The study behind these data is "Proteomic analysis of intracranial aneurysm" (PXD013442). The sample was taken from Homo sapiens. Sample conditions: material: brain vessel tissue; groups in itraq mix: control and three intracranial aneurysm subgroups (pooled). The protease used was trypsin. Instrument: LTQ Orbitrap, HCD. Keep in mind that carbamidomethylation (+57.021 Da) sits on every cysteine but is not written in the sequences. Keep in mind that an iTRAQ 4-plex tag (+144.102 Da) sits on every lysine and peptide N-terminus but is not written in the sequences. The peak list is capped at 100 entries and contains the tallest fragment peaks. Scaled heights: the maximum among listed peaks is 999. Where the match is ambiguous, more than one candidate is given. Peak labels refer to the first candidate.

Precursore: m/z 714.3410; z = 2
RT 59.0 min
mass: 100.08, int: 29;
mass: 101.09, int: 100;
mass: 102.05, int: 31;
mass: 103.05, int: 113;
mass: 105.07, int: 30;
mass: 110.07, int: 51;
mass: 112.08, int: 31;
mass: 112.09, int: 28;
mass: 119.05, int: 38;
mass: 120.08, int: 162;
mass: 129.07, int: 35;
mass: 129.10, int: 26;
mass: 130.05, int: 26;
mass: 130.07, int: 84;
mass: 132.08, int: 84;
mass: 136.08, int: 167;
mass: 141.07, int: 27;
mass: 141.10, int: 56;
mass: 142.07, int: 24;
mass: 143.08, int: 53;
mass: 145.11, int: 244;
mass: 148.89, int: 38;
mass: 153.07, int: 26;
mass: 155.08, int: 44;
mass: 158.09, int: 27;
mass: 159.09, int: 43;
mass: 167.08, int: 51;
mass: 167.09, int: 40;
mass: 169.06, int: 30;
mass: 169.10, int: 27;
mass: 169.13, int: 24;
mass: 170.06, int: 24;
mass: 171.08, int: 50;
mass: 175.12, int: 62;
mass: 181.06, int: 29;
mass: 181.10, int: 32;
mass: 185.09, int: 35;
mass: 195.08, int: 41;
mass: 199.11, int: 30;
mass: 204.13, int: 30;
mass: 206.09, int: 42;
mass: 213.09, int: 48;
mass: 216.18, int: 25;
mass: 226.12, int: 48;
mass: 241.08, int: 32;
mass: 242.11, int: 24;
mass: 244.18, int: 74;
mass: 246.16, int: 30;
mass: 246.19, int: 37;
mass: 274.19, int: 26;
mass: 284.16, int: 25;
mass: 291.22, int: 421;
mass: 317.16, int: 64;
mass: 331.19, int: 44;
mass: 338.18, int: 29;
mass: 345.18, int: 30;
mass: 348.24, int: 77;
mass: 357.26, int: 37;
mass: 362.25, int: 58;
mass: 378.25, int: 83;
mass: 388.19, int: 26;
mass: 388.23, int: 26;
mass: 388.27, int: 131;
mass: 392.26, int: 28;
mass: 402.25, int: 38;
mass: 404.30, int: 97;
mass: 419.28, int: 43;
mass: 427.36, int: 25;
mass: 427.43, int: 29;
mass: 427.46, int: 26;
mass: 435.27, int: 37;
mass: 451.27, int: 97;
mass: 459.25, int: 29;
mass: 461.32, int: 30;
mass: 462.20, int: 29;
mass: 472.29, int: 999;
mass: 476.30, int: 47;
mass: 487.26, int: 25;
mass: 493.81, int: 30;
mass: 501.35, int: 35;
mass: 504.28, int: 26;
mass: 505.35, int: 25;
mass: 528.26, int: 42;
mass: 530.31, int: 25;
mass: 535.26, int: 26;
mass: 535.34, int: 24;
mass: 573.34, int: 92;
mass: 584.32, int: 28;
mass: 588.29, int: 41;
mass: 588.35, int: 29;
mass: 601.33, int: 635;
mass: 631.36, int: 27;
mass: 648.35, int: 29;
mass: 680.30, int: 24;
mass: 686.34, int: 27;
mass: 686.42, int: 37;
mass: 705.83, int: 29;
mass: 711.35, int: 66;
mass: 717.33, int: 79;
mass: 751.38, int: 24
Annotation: y1 +R at 175.12 | y2 +Y at 338.18 | y3 +L at 451.27 | y5 +ME at 711.35 | b1 +W at 331.19 | b2 +Q at 459.25 | b3 +E at 588.29 | b4 +E at 717.33 | y1-NH3 at 158.09 | precursor-NH3++ at 705.83 | imm E at 102.05 | imm R-NH3 at 112.09 | imm Y at 136.08 | imm W at 159.09 | cleaved tag at 145.11
Candidate: WQEEMELYR
Estimated confidence: very likely, 90%
Share of listed intensity explained: 16%
Cleavages seen: 7 of 8
Protein match: Apolipoprotein A-I (APOA1, P02647)
Residues the ladder does not order: M5-E6